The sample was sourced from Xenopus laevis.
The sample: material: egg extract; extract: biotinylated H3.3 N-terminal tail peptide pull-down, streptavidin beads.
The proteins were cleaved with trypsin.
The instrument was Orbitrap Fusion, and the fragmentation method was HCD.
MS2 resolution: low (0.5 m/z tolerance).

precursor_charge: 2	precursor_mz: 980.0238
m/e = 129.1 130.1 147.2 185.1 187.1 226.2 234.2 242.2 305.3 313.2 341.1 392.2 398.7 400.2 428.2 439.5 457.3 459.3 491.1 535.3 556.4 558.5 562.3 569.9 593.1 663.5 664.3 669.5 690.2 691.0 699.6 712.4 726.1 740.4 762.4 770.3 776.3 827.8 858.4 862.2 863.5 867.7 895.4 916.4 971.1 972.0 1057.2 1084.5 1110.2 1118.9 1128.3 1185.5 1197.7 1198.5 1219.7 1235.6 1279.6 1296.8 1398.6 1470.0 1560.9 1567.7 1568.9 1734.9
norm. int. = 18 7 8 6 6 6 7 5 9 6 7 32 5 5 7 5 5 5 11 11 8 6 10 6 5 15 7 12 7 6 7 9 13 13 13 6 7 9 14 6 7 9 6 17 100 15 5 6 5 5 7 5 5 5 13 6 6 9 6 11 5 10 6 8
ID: KPSSGPSVSEQIVTAVSASK
P(correct): 99%
Could also be: none found
Mods: none
Elemental formula: C83H143N23O31
Calculated mass: 1958.0320 Da
Precursor error: +0.5 ppm
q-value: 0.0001
Neutral mass: 1958.033 Da
Order not shown by the fragments: P6-V8, S9-Q11
Ions assigned: 971.1: prec-H2O 2+ | 392.2: y4 | 129.1: y1-H2O | 916.4: y19 2+ | 663.5: y7 | 858.4: y9-NH3 or y18-H2O 2+ | 726.1: b15-H2O 2+ | 1219.7: y12 | 740.4: b8 | 762.4: y8 | 491.1: y5 | 562.3: y6 | 1567.7: b16 | 305.3: y3 | 1296.8: b13 | 712.4: a8 | 867.7: y18 2+ | 827.8: b17 2+ or b9 | 147.2: y1 | 664.3: y7 M+1 | 234.2: y2 | 1568.9: b16 M+1 | 1279.6: b13-NH3 | 226.2: b2 | 1084.5: b11 | 313.2: b3 | 1197.7: b12 | 400.2: b4 | 457.3: b5 | 1198.5: b12 M+1